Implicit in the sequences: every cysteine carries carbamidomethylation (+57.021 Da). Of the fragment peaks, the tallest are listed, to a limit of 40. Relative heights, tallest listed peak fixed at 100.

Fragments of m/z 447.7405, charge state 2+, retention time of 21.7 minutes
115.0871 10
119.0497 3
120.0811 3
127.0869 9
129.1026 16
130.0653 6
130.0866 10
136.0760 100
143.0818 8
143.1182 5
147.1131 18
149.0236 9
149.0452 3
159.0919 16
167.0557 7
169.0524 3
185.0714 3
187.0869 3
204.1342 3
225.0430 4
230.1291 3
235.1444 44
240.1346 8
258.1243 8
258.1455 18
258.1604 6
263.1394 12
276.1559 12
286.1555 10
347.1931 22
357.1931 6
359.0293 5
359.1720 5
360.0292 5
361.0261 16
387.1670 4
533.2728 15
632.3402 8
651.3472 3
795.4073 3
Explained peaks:
147.1131  y1 +K
276.1559  y2 +E
347.1931  y3 +A
533.2728  y4 +W
632.3402  y5 +V
795.4073  y6 +Y
263.1394  b2 +VY
129.1026  y1-H2O
130.0866  y1-NH3
258.1455  y2-H2O
235.1444  a2
230.1291  internal WA-CO
258.1243  internal WA
258.1604  internal VW-CO
286.1555  internal VW
357.1931  internal VWA
387.1670  internal WAE
136.0760  imm(Y)
159.0919  imm(W)
Candidate peptides:
1) VYVWAEK: 0.99
Modified residues: none; Monoisotopic mass: 893.4647 Da; Share of listed intensity explained: 73%; Order taken from the database: none

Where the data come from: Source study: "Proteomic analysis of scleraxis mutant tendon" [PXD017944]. organism=Mus musculus. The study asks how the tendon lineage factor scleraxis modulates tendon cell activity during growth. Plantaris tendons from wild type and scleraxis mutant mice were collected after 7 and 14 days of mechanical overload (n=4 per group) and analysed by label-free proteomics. Sample details: material: plantaris tendon; genotype: scleraxis mutant; treatment: mechanical overload; time: 14 days overload; extract: 4 M guanidine-HCl soluble fraction. Enzyme used for proteolysis: trypsin. Instrument for these spectra: Q Exactive.